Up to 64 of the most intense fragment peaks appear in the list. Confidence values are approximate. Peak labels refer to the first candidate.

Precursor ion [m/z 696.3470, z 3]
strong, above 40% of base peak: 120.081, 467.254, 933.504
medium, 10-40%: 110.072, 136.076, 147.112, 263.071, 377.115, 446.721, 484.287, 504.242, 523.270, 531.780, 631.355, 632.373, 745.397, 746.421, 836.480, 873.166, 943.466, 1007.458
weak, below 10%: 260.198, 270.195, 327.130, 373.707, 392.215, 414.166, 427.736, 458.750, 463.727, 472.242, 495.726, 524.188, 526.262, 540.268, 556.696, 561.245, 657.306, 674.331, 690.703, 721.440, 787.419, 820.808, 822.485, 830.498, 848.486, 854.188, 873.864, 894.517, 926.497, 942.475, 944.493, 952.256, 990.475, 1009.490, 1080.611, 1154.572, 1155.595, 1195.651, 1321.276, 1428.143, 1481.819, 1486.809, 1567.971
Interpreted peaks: 120.081 Imm-F, 147.112 y1, 260.198 y2, 263.071 M(+15.99)D internal, 270.195 b2, 327.130 PDN internal, 377.115 NM(+15.99)D internal, 446.721 b7^2, 467.254 y8^2, 484.287 b4, 495.726 b8-17^2, 504.242 b8^2, 531.780 y9-18^2, 631.355 b5, 745.397 b6, 933.504 y8, 943.466 b8-64, 1007.458 b8
Interpretation: LRDVFNM(+15.99)DFPDNSFLLK [99%]
Theoretical neutral mass: 2086.0194 Da
Explained intensity: 55%
Protein match: 1-phosphatidylinositol 4,5-bisphosphate phosphodiesterase beta-2 (PLCB2, Q00722)
Organism: Homo sapiens

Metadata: Derived from Homo sapiens. Proteins were digested with trypsin. The peptide ions were fragmented by HCD.